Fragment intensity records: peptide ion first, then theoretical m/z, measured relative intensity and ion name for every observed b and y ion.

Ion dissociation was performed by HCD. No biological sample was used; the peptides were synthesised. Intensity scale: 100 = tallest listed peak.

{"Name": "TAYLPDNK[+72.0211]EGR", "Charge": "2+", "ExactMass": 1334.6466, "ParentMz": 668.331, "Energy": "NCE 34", "moz": [173.09, 175.12, 232.14, 336.16, 361.18, 444.21, 449.24, 500.76, 561.30, 675.34, 790.37, 887.42, 1000.51, 1163.57], "y": [13, 15, 5, 28, 2, 19, 1, 4, 2, 17, 7, 100, 11, 9], "ann": ["b2+", "y1+", "y2+", "b3+", "y3+", "y7++", "b4+", "y8++", "y4+", "y5+", "y6+", "y7+", "y8+", "y9+"]}

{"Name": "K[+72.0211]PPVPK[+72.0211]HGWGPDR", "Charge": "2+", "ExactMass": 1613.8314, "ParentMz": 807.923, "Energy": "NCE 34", "moz": [175.12, 298.18, 395.23, 444.22, 494.30, 561.28, 610.81, 630.30, 659.34, 687.32, 707.86, 824.38, 1024.50, 1121.55, 1220.62, 1317.67, 1414.72], "y": [20, 20, 20, 5, 19, 21, 2, 3, 7, 9, 66, 8, 2, 100, 8, 65, 3], "ann": ["y1+", "b2+", "b3+", "y4+", "b4+", "y9++", "y10++", "y5+", "y11++", "y6+", "y12++", "y7+", "y8+", "y9+", "y10+", "y11+", "y12+"]}

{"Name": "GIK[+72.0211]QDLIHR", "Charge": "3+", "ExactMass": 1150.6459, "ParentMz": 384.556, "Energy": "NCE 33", "moz": [156.59, 171.11, 175.12, 213.13, 269.68, 312.18, 327.19, 371.23, 425.26, 491.28, 499.29, 538.35, 614.31, 653.37, 781.43], "y": [8, 13, 84, 5, 3, 100, 2, 15, 66, 6, 1, 47, 3, 71, 36], "ann": ["y2++", "b2+", "y1+", "y3++", "y4++", "y2+", "y5++", "b3+", "y3+", "y7++", "b4+", "y4+", "b5+", "y5+", "y6+"]}

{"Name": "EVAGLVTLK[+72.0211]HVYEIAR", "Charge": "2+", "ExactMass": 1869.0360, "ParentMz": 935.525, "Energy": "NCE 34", "moz": [175.12, 229.12, 246.16, 300.16, 357.18, 359.24, 470.26, 488.28, 544.30, 569.33, 651.35, 651.36, 700.90, 750.41, 757.44, 785.95, 821.47, 887.47, 1087.59, 1120.64, 1200.67, 1301.72, 1382.77, 1400.79, 1513.87, 1570.90, 1641.93], "y": [36, 20, 8, 4, 21, 12, 19, 9, 5, 5, 24, 24, 4, 21, 4, 6, 9, 63, 62, 4, 32, 100, 3, 51, 6, 11, 10], "ann": ["y1+", "b2+", "y2+", "b3+", "b4+", "y3+", "b5+", "y4+", "y8++", "b6+", "y5+", "y10++", "y11++", "y6+", "y12++", "y13++", "y14++", "y7+", "y8+", "b10+", "y9+", "y10+", "b12+", "y11+", "y12+", "y13+", "y14+"]}

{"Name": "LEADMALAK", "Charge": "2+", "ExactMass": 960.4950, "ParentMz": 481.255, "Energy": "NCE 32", "moz": [147.11, 218.15, 243.13, 314.17, 331.23, 360.19, 402.27, 429.20, 533.31, 560.24, 631.28, 648.34, 719.38, 815.40, 848.42], "y": [61, 28, 50, 6, 12, 2, 19, 1, 23, 11, 8, 13, 100, 1, 30], "ann": ["y1+", "y2+", "b2+", "b3+", "y3+", "y7++", "y4+", "b4+", "y5+", "b5+", "b6+", "y6+", "y7+", "b8+", "y8+"]}

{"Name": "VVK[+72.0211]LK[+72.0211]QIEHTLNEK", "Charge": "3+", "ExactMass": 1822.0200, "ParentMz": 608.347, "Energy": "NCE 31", "moz": [147.11, 199.14, 276.16, 371.20, 390.20, 399.26, 420.76, 492.26, 503.28, 512.34, 556.29, 604.33, 656.35, 660.88, 712.46, 712.89, 741.39, 812.95, 838.96, 862.48, 870.43, 983.52, 1111.57, 1311.69, 1320.75, 1424.77, 1433.84], "y": [37, 47, 17, 11, 23, 35, 1, 2, 14, 4, 8, 27, 47, 1, 4, 73, 25, 100, 2, 33, 24, 41, 16, 14, 1, 7, 1], "ann": ["y1+", "b2+", "y2+", "y6++", "y3+", "b3+", "b6++", "y8++", "y4+", "b4+", "y9++", "y5+", "y10++", "b10++", "b5+", "y11++", "y6+", "y12++", "b13++", "y13++", "y7+", "y8+", "y9+", "y10+", "b10+", "y11+", "b11+"]}

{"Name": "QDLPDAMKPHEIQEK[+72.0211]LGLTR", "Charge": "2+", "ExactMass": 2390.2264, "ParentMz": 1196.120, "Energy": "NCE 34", "moz": [175.12, 244.09, 357.18, 446.27, 559.36, 640.29, 698.38, 746.91, 759.47, 912.00, 1016.57, 1018.04, 1074.58, 1129.66, 1258.70, 1395.76, 1492.81, 1620.91, 1751.95], "y": [26, 10, 10, 8, 3, 7, 4, 5, 9, 7, 10, 11, 8, 15, 8, 9, 100, 12, 5], "ann": ["y1+", "b2+", "b3+", "y4+", "y5+", "b6+", "y11++", "y12++", "y6+", "y15++", "y8+", "y17++", "y18++", "y9+", "y10+", "y11+", "y12+", "y13+", "y14+"]}

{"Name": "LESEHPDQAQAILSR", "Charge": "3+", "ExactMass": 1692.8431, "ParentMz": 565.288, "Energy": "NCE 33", "moz": [175.12, 243.13, 244.66, 262.15, 330.17, 375.24, 468.71, 488.32, 504.23, 549.80, 559.36, 596.27, 618.33, 687.41, 726.37, 758.45, 790.89, 808.35, 886.51, 936.41, 1001.54, 1007.44, 1098.59, 1135.50, 1206.54, 1235.65], "y": [28, 29, 2, 15, 3, 50, 5, 55, 5, 11, 95, 14, 16, 40, 37, 20, 21, 10, 15, 19, 11, 24, 100, 6, 9, 3], "ann": ["y1+", "b2+", "y4++", "y2+", "b3+", "y3+", "b8++", "y4+", "b9++", "y10++", "y5+", "b5+", "y11++", "y6+", "y13++", "y7+", "y14++", "b7+", "y8+", "b8+", "y9+", "b9+", "y10+", "b10+", "b11+", "y11+"]}

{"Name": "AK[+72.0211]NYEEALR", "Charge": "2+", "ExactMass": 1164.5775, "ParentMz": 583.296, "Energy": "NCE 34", "moz": [175.12, 272.16, 288.20, 359.24, 386.20, 488.28, 496.24, 547.78, 549.27, 617.33, 780.39, 894.43, 1094.55], "y": [19, 24, 3, 9, 8, 14, 1, 4, 1, 19, 31, 100, 1], "ann": ["y1+", "b2+", "y2+", "y3+", "b3+", "y4+", "b8++", "y8++", "b4+", "y5+", "y6+", "y7+", "y8+"]}

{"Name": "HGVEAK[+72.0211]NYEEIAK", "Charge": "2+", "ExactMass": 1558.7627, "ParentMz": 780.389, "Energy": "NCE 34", "moz": [147.11, 195.09, 218.15, 294.16, 331.23, 347.68, 404.70, 423.20, 460.28, 486.23, 494.24, 550.75, 589.32, 615.28, 694.35, 752.38, 808.39, 866.43, 971.46, 1066.54, 1100.50, 1137.58, 1229.54, 1266.62, 1342.63, 1365.69, 1413.66, 1422.71], "y": [59, 97, 82, 46, 29, 7, 12, 38, 21, 31, 28, 9, 15, 5, 52, 13, 51, 21, 37, 17, 47, 18, 100, 29, 22, 20, 17, 31], "ann": ["y1+", "b2+", "y2+", "b3+", "y3+", "b6++", "b7++", "b4+", "y4+", "b8++", "b5+", "b9++", "y5+", "b10++", "b6+", "y6+", "b7+", "y7+", "b8+", "y8+", "b9+", "y9+", "b10+", "y10+", "b11+", "y11+", "b12+", "y12+"]}